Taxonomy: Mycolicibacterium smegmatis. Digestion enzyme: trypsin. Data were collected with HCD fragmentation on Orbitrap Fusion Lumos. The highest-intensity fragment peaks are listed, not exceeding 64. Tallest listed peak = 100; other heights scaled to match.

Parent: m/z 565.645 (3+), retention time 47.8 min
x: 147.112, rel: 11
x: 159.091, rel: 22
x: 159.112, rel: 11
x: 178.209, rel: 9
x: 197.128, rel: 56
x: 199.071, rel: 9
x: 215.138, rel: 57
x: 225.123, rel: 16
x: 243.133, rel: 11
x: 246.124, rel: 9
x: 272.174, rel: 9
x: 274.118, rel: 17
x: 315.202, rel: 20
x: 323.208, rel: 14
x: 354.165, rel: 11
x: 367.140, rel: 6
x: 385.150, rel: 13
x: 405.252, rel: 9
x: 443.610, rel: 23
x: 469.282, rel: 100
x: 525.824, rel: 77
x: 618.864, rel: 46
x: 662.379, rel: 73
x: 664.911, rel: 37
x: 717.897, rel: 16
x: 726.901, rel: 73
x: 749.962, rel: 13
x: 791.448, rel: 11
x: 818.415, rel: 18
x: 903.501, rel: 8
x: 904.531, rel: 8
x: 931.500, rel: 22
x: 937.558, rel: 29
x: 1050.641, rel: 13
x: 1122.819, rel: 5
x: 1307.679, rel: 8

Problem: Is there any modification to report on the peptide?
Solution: Negative.

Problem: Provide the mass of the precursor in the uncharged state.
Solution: 1693.913 Da, calculated as (m/z − 1.00728) × 3.

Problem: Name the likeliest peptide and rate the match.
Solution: EIESWLGALRGPAPAK
Conf.: high
Also possible: -

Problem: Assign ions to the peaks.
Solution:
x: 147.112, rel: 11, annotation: y(1)
x: 159.091, rel: 22, annotation: W immonium
x: 159.112, rel: 11, annotation: ?
x: 178.209, rel: 9, annotation: ?
x: 197.128, rel: 56, annotation: ?
x: 199.071, rel: 9, annotation: ?
x: 215.138, rel: 57, annotation: a(2)
x: 225.123, rel: 16, annotation: b(2)-18
x: 243.133, rel: 11, annotation: b(2)
x: 246.124, rel: 9, annotation: SW-28 internal
x: 272.174, rel: 9, annotation: ?
x: 274.118, rel: 17, annotation: SW internal
x: 315.202, rel: 20, annotation: y(3)
x: 323.208, rel: 14, annotation: ?
x: 354.165, rel: 11, annotation: b(3)-18
x: 367.140, rel: 6, annotation: ?
x: 385.150, rel: 13, annotation: ?
x: 405.252, rel: 9, annotation: y(8)^2
x: 443.610, rel: 23, annotation: ?
x: 469.282, rel: 100, annotation: y(10)^2
x: 525.824, rel: 77, annotation: y(11)^2
x: 618.864, rel: 46, annotation: y(12)^2
x: 662.379, rel: 73, annotation: y(13)^2
x: 664.911, rel: 37, annotation: ?
x: 717.897, rel: 16, annotation: y(14)-18^2
x: 726.901, rel: 73, annotation: y(14)^2
x: 749.962, rel: 13, annotation: ?
x: 791.448, rel: 11, annotation: ?
x: 818.415, rel: 18, annotation: ?
x: 903.501, rel: 8, annotation: ?
x: 904.531, rel: 8, annotation: ?
x: 931.500, rel: 22, annotation: ?
x: 937.558, rel: 29, annotation: y(10)
x: 1050.641, rel: 13, annotation: y(11)
x: 1122.819, rel: 5, annotation: ?
x: 1307.679, rel: 8, annotation: ?

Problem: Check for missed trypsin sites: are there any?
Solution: Yes, 1; the enzyme did not cut after R10.